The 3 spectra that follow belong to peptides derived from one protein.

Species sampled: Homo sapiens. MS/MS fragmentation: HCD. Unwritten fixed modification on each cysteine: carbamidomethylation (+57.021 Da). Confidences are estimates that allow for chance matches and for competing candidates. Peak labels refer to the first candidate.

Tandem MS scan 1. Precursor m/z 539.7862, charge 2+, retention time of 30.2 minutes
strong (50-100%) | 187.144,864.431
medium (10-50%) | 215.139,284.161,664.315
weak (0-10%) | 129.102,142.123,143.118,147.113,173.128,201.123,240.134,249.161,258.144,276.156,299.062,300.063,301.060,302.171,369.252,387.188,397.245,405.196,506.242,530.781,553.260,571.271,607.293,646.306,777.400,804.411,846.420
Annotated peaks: 147.113 (y1); 276.156 (y2); 405.196 (y3); 506.242 (y4); 607.293 (y5); 664.315 (y6); 777.400 (y7); 864.431 (y8); 215.139 (b2); 302.171 (b3); 129.102 (y1-18); 258.144 (y2-18); 387.188 (y3-18); 646.306 (y6-18); 846.420 (y8-18); 284.161 (b3-18); 397.245 (b4-18); 187.144 (a2); 530.781 (parent-18(2+)); 173.128 (internal-LS-28); 201.123 (internal-LS)
Proposed peptide: TLSLGTTEEK (99%)

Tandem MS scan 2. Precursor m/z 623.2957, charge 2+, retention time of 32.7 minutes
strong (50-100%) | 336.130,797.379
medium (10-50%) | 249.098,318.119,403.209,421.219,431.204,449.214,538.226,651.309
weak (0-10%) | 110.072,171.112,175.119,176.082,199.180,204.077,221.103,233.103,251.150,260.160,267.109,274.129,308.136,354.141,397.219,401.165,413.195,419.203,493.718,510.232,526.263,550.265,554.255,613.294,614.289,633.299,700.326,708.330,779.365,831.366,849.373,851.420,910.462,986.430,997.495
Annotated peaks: 260.160 (y3); 397.219 (y4); 526.263 (y5); 613.294 (y6); 700.326 (y7); 797.379 (y8); 910.462 (y9); 997.495 (y10); 249.098 (b2); 336.130 (b3); 449.214 (b4); 633.299 (b6); 849.373 (b8); 986.430 (b9); 493.718 (b9(2+)); 550.265 (b10(2+)); 779.365 (y8-18); 318.119 (b3-18); 431.204 (b4-18); 831.366 (b8-18); 221.103 (a2); 308.136 (a3); 421.219 (a4); 614.289 (parent-18(2+)); 171.112 (internal-LG); 251.150 (internal-HL); 267.109 (internal-EH); 354.141 (internal-SEH); 401.165 (internal-PSSE); 538.226 (internal-PSSEH); 651.309 (internal-PSSEHL); 110.072 (imm. H)
Proposed peptide: (-17.03)-QHSLPSSEHLGA (99%)

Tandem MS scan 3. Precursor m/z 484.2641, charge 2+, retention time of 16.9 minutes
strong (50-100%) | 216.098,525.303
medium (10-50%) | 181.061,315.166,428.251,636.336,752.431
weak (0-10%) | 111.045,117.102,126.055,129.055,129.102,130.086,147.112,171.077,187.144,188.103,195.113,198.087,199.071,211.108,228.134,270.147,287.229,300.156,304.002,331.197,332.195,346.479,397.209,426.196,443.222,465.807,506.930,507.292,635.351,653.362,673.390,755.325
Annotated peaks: 147.112 (y1); 331.197 (y3); 428.251 (y4); 525.303 (y5); 653.362 (y6); 752.431 (y7); 216.098 (b2); 315.166 (b3); 443.222 (b4); 129.102 (y1-18); 130.086 (y1-17); 507.292 (y5-18); 635.351 (y6-18); 636.336 (y6-17); 198.087 (b2-18); 199.071 (b2-17); 426.196 (b4-17); 188.103 (a2); 195.113 (internal-PP); 228.134 (internal-QV)
Proposed peptide: SQVQPPPSK (99%)

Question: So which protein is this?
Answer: NCK-interacting protein with SH3 domain (NCKIPSD, Q9NZQ3).

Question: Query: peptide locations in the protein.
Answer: QHSLPSSEHLGA (145-156), SQVQPPPSK (256-264), TLSLGTTEEK (292-301).

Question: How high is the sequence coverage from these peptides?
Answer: 4%, that is 31 of 722 residues.